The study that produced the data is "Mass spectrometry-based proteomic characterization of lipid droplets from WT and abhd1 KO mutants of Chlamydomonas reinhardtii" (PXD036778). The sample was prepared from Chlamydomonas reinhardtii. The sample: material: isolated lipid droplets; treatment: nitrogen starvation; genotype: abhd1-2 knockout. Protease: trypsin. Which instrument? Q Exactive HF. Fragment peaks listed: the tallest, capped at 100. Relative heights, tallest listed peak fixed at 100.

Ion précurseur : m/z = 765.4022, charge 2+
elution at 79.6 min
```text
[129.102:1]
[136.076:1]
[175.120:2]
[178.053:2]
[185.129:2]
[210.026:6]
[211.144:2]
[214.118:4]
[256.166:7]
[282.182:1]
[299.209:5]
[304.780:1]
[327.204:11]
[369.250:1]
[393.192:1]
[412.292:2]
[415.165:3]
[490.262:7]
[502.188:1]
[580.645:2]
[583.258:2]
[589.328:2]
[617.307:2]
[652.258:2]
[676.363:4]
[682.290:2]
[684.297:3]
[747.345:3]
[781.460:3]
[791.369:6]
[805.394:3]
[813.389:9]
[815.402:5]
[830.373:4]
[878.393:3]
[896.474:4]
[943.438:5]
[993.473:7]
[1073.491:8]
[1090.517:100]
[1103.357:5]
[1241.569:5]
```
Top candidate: IAAALPGMESVTQNK (high)
Modified residues: none
Formula: C65H112N18O22S
Intensity explained: 66%
Protein's organism: Chlamydomonas reinhardtii
Annotated peaks:
ion	m/z
y1-H2O+	129.10
b2+	185.13
internal-LP	211.14
internal-AAA	214.12
b3+	256.17
internal-ALP	282.18
a4+	299.21
b4+	327.20
internal-PGME	415.17
y4+	490.26
y5+	589.33
y6+	676.36
y9+	993.47
y10-NH3+	1073.49
y10+	1090.52